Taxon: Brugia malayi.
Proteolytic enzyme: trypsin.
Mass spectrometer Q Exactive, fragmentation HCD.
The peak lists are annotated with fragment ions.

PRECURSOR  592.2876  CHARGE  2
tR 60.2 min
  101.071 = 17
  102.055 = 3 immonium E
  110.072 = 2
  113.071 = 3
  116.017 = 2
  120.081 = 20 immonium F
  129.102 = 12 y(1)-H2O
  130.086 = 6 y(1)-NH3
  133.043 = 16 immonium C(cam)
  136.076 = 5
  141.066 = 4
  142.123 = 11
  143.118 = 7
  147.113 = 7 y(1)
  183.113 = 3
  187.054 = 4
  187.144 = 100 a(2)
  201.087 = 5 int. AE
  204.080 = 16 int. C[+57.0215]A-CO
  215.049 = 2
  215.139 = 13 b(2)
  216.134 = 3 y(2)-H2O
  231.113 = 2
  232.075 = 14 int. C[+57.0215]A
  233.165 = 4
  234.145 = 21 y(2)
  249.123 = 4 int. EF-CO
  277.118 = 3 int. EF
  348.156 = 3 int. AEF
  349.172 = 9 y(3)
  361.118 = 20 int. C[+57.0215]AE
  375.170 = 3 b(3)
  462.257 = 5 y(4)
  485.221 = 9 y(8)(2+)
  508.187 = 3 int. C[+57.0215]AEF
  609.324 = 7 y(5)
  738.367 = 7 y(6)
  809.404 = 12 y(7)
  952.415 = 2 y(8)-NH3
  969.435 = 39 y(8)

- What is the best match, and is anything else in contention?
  {"TIC[+57.0215]AEFLDSK": "99%"}